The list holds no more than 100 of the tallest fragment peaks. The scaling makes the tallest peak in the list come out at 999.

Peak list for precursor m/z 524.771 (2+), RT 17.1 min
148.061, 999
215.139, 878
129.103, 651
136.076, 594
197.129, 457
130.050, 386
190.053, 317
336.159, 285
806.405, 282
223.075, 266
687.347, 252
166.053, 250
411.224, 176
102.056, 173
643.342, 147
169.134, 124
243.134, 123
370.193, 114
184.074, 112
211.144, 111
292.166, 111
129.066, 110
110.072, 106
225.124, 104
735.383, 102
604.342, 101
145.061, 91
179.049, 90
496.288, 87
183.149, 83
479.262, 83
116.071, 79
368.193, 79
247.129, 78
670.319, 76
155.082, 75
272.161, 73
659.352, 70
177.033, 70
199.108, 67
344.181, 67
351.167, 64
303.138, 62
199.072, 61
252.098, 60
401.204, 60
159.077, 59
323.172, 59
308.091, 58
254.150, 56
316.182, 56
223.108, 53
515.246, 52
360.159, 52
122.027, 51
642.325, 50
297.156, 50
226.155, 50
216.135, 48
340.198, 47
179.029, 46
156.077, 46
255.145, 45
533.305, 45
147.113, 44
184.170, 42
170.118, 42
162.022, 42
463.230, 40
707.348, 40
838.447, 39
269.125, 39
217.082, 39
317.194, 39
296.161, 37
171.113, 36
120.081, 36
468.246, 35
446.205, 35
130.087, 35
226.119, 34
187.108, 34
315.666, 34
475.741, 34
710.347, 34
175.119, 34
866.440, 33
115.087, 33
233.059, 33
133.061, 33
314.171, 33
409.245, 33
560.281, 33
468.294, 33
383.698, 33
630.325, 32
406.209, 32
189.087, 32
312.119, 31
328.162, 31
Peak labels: 148.061 [y(1) +E], 247.129 [y(2) +V], 344.181 [y(3) +P], 401.204 [y(4) +G], 515.246 [y(5) +N], 643.342 [y(6) +K], 806.405 [y(7) +Y], 243.134 [b(2) +EI], 130.050 [y(1)-H2O], 225.124 [b(2)-H2O], 630.325 [b(5)-H2O], 315.666 [b(5)-H2O^2+], 687.347 [b(6)-H2O], 102.056 [a(1)], 215.139 [a(2)], 254.150 [internal-GPV], 269.125 [internal-NGP], 368.193 [internal-NGPV], 406.209 [internal-YKN], 463.230 [internal-YKNG], 136.076 [imm(Y)]
Putative IDs:
#1 EIYKNGPVE 0.99
Mods: none | Monoisotopic mass: 1047.5237 Da | Explained intensity: 41% | Bonds covered: 7 of 8 | From protein: Cathepsin B (Ctsb, P10605) | Observed mass: 1047.527 Da

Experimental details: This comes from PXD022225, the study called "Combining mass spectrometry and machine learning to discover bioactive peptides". Species of origin: Mus musculus. Heat-stabilized tissue extracted with 0.5% acetic acid or 6 M urea, 10 kDa MWCO filtration, C8 StageTips, no reduction/alkylation; nano-LC C18 160 min gradient on Q Exactive/QE HF, top6 HCD DDA. These are peptides measured without any protease digest. Peptide fragmentation: HCD.